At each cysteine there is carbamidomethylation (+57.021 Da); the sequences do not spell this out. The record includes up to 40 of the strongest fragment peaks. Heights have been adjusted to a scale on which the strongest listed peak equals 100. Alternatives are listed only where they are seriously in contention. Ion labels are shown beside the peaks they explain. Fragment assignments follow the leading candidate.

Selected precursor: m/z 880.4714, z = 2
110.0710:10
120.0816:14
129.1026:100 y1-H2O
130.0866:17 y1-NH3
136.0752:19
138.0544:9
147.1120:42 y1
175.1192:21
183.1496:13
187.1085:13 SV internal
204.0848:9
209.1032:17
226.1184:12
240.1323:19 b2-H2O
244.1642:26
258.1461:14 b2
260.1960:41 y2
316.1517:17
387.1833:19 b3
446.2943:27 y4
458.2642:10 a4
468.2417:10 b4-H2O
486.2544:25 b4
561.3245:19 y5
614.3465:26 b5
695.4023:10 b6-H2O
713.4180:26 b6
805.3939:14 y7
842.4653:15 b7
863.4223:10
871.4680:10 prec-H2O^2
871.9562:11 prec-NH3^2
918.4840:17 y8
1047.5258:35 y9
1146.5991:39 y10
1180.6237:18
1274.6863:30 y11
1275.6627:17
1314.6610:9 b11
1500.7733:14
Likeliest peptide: KEEVKVEIEDDSVLK 0.99
Chemical formula: C76H130N18O29
Theoretical neutral mass: 1758.9251 Da
Error: +1.8 ppm
Backbone bonds with an ion: 11 of 14
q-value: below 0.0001
Observed mass: 1758.928 Da
Order taken from the database: K1-E2, E9-D10, S12-V13

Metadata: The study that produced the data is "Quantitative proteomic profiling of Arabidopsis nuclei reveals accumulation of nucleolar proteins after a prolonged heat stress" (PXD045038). Species sampled: Arabidopsis thaliana. Peptides were produced with trypsin as the protease. The instrument was Q Exactive Plus.